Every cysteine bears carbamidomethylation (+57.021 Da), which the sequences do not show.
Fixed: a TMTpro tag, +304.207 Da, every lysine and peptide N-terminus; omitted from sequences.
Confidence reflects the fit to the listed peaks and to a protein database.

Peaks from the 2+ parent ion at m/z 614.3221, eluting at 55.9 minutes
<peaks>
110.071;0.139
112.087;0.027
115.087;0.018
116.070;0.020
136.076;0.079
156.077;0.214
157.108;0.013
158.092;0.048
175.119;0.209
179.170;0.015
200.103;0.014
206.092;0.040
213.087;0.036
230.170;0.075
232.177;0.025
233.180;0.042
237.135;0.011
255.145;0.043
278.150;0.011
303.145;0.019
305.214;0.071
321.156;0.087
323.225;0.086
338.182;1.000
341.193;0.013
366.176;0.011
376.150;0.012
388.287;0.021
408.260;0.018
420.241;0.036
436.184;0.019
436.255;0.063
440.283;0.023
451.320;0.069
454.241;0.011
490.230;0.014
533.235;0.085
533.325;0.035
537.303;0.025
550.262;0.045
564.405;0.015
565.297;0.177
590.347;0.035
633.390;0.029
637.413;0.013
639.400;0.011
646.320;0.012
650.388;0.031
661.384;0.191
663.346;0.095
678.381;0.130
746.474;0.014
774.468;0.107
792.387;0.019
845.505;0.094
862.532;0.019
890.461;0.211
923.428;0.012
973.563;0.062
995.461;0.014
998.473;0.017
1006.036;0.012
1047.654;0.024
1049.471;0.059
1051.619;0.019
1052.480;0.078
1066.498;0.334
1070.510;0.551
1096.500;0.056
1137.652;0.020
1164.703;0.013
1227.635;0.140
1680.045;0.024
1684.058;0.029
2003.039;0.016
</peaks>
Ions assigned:
175.12 y1
338.18 y2
550.26 y4
663.35 y5
792.39 y6
436.26 b1
565.30 b2
678.38 b3
890.46 b5
157.11 y1-H2O
158.09 y1-NH3
321.16 y2-NH3
436.18 y3-NH3
533.24 y4-NH3
646.32 y5-NH3
408.26 a1
537.30 a2
650.39 a3
1227.64 precursor
213.09 int PD
376.15 int PDY
112.09 immonium R-NH3
136.08 immonium Y
305.21 intact tag
Sequence: MELPDYR
Match probability: 0.99
Modified residues: only the fixed ones | Formula: C48[13C]7H87N11[15N]2O16S | Theoretical neutral mass: 1226.6290 Da | Mass error: +0.5 ppm | Backbone bonds with an ion: 5 of 6 | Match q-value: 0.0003 | Stretches of unproven order: P4-D5

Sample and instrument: The sample material stems from Rattus norvegicus. Sample conditions: material: hippocampus; time: aged (70 weeks old at start); tmt mix: ethanol gavage and water gavage rats; fraction: 22. Digest: trypsin. Spectrometer: Q Exactive HF.